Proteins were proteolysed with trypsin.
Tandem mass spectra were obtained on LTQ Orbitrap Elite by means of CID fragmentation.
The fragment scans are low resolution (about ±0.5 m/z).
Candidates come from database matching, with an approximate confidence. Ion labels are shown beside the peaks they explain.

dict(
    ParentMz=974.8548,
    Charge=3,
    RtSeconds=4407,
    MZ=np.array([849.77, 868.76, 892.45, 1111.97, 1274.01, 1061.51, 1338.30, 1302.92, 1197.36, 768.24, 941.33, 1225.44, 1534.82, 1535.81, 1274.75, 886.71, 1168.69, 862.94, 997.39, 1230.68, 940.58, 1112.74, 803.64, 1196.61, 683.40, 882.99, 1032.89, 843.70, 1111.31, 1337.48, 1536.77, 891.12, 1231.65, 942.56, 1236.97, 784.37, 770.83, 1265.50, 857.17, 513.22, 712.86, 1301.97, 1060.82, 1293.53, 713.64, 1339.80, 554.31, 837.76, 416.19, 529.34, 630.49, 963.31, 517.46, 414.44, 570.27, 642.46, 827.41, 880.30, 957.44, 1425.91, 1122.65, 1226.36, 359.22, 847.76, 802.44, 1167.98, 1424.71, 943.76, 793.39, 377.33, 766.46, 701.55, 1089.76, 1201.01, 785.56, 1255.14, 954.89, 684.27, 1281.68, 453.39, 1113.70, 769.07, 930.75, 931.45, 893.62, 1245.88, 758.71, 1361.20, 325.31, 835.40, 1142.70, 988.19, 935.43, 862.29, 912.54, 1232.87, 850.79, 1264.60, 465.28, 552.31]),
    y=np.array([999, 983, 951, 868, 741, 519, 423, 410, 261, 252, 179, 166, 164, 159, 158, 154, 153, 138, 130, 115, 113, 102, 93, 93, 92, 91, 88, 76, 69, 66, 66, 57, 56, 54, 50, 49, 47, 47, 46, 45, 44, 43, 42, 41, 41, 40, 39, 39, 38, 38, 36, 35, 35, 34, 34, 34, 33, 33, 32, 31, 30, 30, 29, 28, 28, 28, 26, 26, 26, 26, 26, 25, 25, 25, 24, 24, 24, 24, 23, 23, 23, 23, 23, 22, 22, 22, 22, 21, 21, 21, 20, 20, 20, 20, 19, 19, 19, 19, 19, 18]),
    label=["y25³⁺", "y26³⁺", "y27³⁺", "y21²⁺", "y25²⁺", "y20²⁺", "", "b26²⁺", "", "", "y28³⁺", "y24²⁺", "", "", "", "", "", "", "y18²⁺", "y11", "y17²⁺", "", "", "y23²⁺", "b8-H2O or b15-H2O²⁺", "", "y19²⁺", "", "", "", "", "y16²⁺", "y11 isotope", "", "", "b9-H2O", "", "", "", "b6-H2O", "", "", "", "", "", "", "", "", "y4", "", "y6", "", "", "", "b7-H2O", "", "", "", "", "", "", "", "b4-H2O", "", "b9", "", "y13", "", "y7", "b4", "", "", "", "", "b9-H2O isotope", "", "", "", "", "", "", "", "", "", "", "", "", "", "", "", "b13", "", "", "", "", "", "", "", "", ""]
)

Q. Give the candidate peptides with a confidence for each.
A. TFAGPGGLTGALVQIDGHPNILYLTPDGK (99%)

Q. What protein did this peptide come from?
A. Thiol:disulfide interchange protein (BAE27_10760, A0A1E7YL24), residues 59 to 87.